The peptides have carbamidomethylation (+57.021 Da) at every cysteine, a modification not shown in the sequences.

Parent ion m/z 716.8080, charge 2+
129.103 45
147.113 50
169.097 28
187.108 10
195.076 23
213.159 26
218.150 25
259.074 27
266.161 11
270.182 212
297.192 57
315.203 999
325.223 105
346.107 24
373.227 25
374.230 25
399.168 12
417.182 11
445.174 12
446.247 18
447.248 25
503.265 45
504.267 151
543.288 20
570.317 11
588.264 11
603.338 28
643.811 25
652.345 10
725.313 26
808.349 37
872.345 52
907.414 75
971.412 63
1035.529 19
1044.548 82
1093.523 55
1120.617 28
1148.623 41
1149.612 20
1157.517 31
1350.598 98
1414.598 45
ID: QM(+15.99)SVVM(+15.99)EEYER
Chance of being right: 0.90
Competing matches: nothing close
Modifications: oxidation on M2 and oxidation on M6 | Theoretical neutral mass: 1431.6010 Da | Intensity explained: 15% | Bond coverage: 4 of 10 | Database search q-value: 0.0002 | Order not shown by the fragments: Q1-M2, S3-V4, E7-R11
Ion assignments:
725.313,y5
872.345,y6
971.412,y7
1157.517,y9
808.349,y6-CH4SO
907.414,y7-CH4SO
1093.523,y9-CH4SO
259.074,b2-NH3
346.107,b3-NH3
445.174,b4-NH3

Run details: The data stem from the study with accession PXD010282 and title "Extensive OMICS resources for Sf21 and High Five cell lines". Species listed for the study: Spodoptera frugiperda and Trichoplusia ni. Experimental condition: strain: High Five; material: cells; extract: tryptic peptides, high pH reversed-phase prefractionated; method: MaxQuant Andromeda peak list, HCD FTMS. Protease for the digest: trypsin. These are deconvoluted peaks, so an ion of higher charge, the precursor included, can appear at its 1+ m/z.